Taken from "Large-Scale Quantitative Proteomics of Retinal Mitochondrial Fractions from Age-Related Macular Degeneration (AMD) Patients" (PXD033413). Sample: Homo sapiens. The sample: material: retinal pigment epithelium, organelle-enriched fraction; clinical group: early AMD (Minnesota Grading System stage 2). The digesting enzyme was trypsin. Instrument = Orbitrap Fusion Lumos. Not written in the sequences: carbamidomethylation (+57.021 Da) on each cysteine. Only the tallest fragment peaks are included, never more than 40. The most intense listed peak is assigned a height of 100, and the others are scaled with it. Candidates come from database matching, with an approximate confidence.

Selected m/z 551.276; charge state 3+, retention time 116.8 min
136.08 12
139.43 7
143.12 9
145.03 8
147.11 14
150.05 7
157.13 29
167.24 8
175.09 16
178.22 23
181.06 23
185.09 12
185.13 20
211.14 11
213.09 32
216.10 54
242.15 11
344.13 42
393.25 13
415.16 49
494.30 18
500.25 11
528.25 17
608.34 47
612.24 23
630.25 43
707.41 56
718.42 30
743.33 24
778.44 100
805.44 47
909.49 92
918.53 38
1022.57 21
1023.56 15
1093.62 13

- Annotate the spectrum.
  y1 147.11; internal AI-CO 157.13; internal PD-CO 185.09; internal AI 185.13; internal PD 213.09; b2 216.10; internal PDM 344.13; y3 393.25; internal PDMA 415.16; y4 494.30; internal PDMAI 528.25; y5 608.34; b6-H2O 612.24; b6 630.25; y6 707.41; b7 743.33; y7 778.44; y8 909.49; y9 1022.57; y10 1093.62

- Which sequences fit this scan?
  SQPDMAIMAVNTFVK
Certainty: near certain

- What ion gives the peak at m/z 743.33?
  The signal at m/z 743.33 is annotated b7: the first 7 residues (SQPDMAI), charge 1+.

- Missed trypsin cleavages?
  It has none.